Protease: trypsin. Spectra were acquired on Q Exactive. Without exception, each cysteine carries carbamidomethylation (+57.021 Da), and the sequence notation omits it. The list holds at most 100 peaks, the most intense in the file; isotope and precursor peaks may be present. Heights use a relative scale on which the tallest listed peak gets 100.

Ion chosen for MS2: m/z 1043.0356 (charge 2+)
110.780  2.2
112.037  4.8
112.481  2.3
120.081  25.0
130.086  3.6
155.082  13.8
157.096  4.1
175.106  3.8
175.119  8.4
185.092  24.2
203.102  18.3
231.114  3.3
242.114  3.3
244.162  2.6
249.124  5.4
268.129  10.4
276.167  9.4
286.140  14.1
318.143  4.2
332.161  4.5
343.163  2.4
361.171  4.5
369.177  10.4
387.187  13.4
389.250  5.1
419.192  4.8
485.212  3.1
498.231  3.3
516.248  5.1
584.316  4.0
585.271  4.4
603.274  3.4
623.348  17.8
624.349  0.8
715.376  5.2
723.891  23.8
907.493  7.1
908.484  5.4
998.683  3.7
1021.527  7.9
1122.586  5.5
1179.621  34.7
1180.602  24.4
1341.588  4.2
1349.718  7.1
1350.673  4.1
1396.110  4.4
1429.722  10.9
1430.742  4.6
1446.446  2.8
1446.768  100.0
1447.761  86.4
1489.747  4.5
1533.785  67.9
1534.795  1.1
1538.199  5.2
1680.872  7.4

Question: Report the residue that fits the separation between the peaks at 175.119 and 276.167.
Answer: The step is 101.048; threonine (T) has residue mass 101.048 and matches it.

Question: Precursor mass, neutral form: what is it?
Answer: 2084.057 Da [(m/z − 1.00728) × 2].

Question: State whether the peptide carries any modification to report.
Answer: No modification to report.

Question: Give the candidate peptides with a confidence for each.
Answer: TTTTFSPGLGTNGNISFITR, very high, 99%

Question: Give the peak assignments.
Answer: 120.08 [F immonium], 155.08 [internal-PG], 175.11 [a2], 175.12 [y1], 185.09 [b2-H2O], 203.10 [b2], 231.11 [internal-TF-H2O], 242.11 [internal-SPG], 249.12 [internal-TF], 276.17 [y2], 286.14 [b3-H2O], 332.16 [internal-FSP], 387.19 [b4-H2O], 389.25 [y3], 623.35 [y5], 624.35 [y5 isotope], 715.38 [y14-NH3++], 723.89 [y14++], 907.49 [y8], 1021.53 [y9], 1122.59 [y10], 1179.62 [y11], 1349.72 [y13], 1429.72 [y14-NH3], 1446.77 [y14], 1447.76 [y14 isotope], 1533.79 [y15], 1534.80 [y15 isotope], 1680.87 [y16]

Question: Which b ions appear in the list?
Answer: b2.

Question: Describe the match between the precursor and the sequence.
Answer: The theoretical m/z is 1043.0342, which gives an error of +1.3 ppm.

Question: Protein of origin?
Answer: Uncharacterized protein (TPE_2797, S6A9B2, Treponema pedis), residues 107 to 126.